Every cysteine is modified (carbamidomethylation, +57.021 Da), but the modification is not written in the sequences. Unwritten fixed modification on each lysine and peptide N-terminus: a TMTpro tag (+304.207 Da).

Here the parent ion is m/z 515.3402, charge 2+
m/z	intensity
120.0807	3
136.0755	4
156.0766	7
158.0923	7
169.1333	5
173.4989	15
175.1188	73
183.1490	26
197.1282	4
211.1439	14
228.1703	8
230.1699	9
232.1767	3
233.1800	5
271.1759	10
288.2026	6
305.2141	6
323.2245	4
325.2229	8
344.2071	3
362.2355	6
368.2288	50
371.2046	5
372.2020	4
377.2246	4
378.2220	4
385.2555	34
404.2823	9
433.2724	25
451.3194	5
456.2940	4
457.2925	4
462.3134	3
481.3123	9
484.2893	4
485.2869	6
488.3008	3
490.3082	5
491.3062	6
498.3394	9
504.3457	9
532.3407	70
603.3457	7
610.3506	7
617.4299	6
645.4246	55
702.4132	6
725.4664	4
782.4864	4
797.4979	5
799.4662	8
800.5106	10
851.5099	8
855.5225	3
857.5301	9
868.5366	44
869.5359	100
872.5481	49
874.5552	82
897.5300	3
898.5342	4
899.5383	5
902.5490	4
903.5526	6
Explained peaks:
ion	m/z
y1+	175.1188
y2+	288.2026
y3+	385.2555
y4+	498.3394
b1+	362.2355
b2+	433.2724
b3+	532.3407
b4+	645.4246
y1-NH3+	158.0923
y2-NH3+	271.1759
y3-NH3+	368.2288
y4-NH3+	481.3123
a3+	504.3457
a4+	617.4299
cleaved tag	305.2141
Possible identities: {"GAVIPIR": "very high"}
Modified residues: only the fixed ones | Calculated monoisotopic mass: 1028.6667 Da | Explained intensity: 40% | Bond coverage: 6 of 6 | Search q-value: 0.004 | Residues the ladder does not order: none

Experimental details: The sample derives from Rattus norvegicus. Sample details: material: whole brain. Digestion: trypsin. Measured on Orbitrap Fusion (HCD).